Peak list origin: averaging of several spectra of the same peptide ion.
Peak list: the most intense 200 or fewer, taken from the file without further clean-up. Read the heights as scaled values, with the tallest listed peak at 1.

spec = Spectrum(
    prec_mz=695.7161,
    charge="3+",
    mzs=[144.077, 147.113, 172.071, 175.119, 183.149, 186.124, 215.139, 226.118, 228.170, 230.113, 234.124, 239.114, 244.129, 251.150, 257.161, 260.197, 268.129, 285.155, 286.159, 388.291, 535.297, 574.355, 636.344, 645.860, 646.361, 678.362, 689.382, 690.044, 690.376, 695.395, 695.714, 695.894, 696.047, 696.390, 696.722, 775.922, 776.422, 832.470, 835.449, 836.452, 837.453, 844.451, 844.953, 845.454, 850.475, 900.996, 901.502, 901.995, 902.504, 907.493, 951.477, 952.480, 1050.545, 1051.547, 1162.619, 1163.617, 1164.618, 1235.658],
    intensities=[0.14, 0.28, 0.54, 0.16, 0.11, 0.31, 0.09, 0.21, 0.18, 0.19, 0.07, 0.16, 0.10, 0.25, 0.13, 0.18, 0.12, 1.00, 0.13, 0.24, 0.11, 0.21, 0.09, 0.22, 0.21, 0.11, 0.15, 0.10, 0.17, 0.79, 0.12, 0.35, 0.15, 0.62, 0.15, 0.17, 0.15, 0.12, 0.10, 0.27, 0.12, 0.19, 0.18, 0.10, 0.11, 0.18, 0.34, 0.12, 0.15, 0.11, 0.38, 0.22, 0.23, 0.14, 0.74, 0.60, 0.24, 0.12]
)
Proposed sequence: NGIIHTTIGKVDFDADKLK
Confidence: 0.99
Other candidates: none
Modified residues: none
Elemental formula: C93H153N25O29
Calculated monoisotopic mass: 2084.1266 Da
Share of listed intensity explained: 64%
Backbone bonds with an ion: 15 of 18
Organism: Escherichia coli
Explained peaks:
a2: 144.077
y1: 147.113
b2: 172.071
int. GK: 186.124
int. TI: 215.139
int. KV: 228.170
int. HT: 239.114
int. DK: 244.129
int. IH: 251.150
a3: 257.161
y2: 260.197
b3-NH3: 268.129
b3: 285.155
b3 M+1: 286.159
y3: 388.291
b5: 535.297
y5: 574.355
b6: 636.344
y6: 689.382
prec-NH3^3+: 690.044
prec-NH3^3+ M+1: 690.376
prec^3+: 695.714
prec^3+ M+1: 696.047
y14^2+: 775.922
y14^2+ M+1: 776.422
b8-H2O: 832.470
y15-H2O^2+: 835.449
y7: 836.452
y7 M+1: 837.453
y15^2+: 844.451
y15^2+ M+1: 844.953
y15^2+ M+2: 845.454
b8: 850.475
y16^2+: 900.996
y16^2+ M+1: 901.502
y16^2+ M+2: 901.995
y16^2+ M+3: 902.504
b9: 907.493
y8: 951.477
y8 M+1: 952.480
y9: 1050.545
y9 M+1: 1051.547
y11: 1235.658

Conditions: The sample derives from Escherichia coli. Fragmented using HCD.